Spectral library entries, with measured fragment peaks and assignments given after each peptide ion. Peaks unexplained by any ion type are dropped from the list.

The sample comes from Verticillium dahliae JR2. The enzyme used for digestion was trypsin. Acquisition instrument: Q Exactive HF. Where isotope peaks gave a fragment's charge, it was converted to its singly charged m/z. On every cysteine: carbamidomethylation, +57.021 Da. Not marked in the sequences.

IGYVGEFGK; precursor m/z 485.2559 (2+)
72.081 2 V immonium
84.082 6 K-NH3 immonium
86.097 100 L/I immonium
102.056 2 E immonium
120.081 14 F immonium
129.103 9 y1-H2O
130.086 2 y1-NH3
136.076 56 Y immonium
143.119 5 a2
147.113 5 y1
157.098 8 int. VG
171.113 11 b2
186.124 2 y2-H2O
187.072 2 int. GE
204.135 11 y2
221.091 3 int. GY
235.144 13 int. YV-CO
263.140 1 int. YV
320.163 2 int. GYV
334.138 3 int. GEF
334.178 6 b3
351.203 23 y3
537.267 25 y5
636.333 14 y6
799.397 2 y7
856.420 10 y8
Posterior probability: 99%